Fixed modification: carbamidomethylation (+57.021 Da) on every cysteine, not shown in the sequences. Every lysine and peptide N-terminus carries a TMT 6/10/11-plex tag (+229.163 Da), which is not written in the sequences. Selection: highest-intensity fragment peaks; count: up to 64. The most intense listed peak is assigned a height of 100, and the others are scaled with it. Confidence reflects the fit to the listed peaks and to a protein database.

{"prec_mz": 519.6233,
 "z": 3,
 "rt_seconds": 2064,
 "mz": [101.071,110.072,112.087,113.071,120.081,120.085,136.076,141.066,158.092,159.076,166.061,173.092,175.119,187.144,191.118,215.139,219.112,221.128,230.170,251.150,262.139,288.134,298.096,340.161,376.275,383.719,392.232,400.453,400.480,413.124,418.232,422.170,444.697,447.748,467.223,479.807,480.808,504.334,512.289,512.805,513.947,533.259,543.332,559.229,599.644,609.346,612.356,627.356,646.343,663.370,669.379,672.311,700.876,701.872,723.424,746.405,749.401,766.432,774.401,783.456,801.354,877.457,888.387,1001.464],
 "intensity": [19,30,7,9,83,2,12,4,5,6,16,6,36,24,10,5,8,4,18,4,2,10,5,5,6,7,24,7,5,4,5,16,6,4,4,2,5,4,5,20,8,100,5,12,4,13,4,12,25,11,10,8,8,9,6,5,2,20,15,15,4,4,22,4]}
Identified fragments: imm Q 101.07, imm R-NH3 112.09, y1-NH3 158.09, y1 175.12, tag ion 230.17, internal-PGNA 340.16, y7-NH3++ 383.72, y7++ 392.23, b2 418.23, y8-NH3++ 447.75, y9++ 512.81, p-NH3+++ 513.95, b3 533.26, internal-PGNALR 609.35, y5-NH3 612.36, b4 646.34, y6-NH3 669.38, a5 746.41, y7-NH3 766.43, b5 774.40, y7 783.46
Call: GMDLQPGNALRR (90%)
Modified residues: only the fixed ones
Theoretical neutral mass: 1555.8456 Da
Precursor mass error: +1.6 ppm
Share of listed intensity explained: 47%
Bonds covered: 5 of 11
Source protein: Leucine rich repeat containing 47 (Lrrc47, F1LT49)
Organism: Rattus norvegicus
Precursor neutral mass: 1555.848 Da
Residues whose order the peaks leave open: G1-M2, P6-R11

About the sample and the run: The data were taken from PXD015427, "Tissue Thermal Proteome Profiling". The sample originates from Rattus norvegicus. Protein cleavage by trypsin. Instrument = Q Exactive; fragmentation = HCD.